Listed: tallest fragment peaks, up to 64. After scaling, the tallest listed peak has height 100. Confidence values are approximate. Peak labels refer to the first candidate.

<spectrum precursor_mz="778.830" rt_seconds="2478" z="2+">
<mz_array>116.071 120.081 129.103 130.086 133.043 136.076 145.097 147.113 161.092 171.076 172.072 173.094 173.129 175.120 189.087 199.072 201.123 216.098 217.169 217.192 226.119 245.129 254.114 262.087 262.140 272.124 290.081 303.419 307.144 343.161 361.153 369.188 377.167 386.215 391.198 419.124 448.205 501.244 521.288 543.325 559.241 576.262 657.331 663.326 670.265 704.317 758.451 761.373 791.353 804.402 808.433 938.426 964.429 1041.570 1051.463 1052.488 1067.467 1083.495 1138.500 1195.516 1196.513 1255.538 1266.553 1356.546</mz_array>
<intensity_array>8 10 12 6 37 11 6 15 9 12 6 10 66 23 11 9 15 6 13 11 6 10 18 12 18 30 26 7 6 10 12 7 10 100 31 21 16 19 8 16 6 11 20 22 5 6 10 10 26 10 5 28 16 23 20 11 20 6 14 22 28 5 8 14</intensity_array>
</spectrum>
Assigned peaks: 147.11 (y1), 262.14 (y2), 377.17 (y3), 448.21 (y4), 576.26 (y5), 704.32 (y6), 791.35 (y7), 938.43 (y8), 1067.47 (y9), 1196.51 (y10), 1356.55 (y11), 201.12 (b2), 361.15 (b3), 129.10 (y1-H2O), 130.09 (y1-NH3), 559.24 (y5-NH3), 670.27 (y11-NH3++), 173.13 (a2), 419.12 (int(C(cam)EE)), 120.08 (immonium F), 133.04 (immonium C(cam))
Possible identities:
#1 SIC(cam)EEFSQQADDK (confidence 0.99)
PTMs: carbamidomethylation on C3
Formula: C63H97N17O27S
Monoisotopic mass: 1555.6461 Da
Explained intensity: 37%
Bond coverage: 11 of 12
Organism: Mus musculus

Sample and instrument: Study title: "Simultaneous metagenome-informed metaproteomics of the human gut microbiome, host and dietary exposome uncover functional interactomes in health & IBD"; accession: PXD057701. The study's record names Homo sapiens and Mus musculus. Protein cleavage by trypsin. Fragmentation mode: HCD.